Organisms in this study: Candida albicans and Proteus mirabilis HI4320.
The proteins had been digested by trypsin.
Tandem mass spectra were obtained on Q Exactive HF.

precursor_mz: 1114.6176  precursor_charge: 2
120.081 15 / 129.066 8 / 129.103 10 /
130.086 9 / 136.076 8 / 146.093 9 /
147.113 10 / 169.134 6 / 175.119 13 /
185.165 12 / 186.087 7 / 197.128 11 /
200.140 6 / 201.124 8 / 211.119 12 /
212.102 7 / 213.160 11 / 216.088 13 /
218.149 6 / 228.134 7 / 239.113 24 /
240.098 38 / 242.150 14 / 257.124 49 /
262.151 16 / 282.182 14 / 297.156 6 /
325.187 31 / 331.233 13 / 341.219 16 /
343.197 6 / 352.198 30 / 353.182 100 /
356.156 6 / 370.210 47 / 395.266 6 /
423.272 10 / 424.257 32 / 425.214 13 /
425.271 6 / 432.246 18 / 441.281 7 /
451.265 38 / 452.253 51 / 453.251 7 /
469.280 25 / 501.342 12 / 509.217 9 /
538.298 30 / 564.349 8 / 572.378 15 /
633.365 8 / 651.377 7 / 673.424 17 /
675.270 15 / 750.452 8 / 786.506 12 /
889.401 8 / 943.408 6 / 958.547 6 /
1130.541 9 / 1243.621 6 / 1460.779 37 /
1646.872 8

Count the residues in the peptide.
22 residues.

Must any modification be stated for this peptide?
Nope.

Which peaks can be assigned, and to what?
imm F 120.081, int AG 129.066, y1-H2O 129.103, y1-NH3 130.086, y1 147.113, int VP-CO 169.134, int LV-CO 185.165, int VP 197.128, y2-H2O 200.140, y2-NH3 201.124, int LV 213.160, y2 218.149, b2-H2O 239.113, b2-NH3 240.098, int QL 242.150, b2 257.124, y3 331.233, int QLV 341.219, int LTAG 343.197, b3-H2O 352.198, b3-NH3 353.182, int PSGN 356.156, b3 370.210, a4 441.281, b4-H2O 451.265, b4-NH3 452.253, b4 469.280, y5 501.342, b5-H2O 564.349, y6 572.378, b6-H2O 651.377, y7 673.424, b7-H2O 750.452, y8 786.506, y10 958.547, y15 1460.779, y17 1646.872

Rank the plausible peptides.
QQLVISVPSGNFGDLTAGLLAK
Est. probability: 99%

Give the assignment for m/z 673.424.
That peak, m/z 673.424, is y7: the last 7 residues (TAGLLAK), charge 1+.

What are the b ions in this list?
b2, b3 and b4.